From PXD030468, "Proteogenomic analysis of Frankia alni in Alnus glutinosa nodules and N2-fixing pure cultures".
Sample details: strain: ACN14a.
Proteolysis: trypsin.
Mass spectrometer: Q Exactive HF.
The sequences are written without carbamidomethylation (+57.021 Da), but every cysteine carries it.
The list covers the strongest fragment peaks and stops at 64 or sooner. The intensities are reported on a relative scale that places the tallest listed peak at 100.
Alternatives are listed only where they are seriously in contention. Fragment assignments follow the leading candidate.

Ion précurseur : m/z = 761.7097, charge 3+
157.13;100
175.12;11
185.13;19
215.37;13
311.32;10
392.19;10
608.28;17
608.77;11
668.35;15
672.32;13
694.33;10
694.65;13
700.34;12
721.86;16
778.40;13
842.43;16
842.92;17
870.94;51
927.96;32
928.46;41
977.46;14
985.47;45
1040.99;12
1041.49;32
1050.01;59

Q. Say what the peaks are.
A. 175.12: y1 +R, 668.35: y5, 392.19: y6^2+ +D, 608.28: y10^2+, 672.32: y11^2+ +K, 721.86: y12^2+ +V, 778.40: y13^2+ +I, 842.43: y15^2+ +GA, 870.94: y16^2+ +G, 927.96: y17^2+ +N, 985.47: y18^2+ +D, 1050.01: y19^2+ +E, 700.34: y19^3+, 185.13: b2 +AI, 1040.99: y19-H2O^2+, 1041.49: y19-NH3^2+, 157.13: a2, 928.46: y17^2+ isotope

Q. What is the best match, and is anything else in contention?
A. AIEDNGGAIVKGPYDDAHERR
Reliability: firm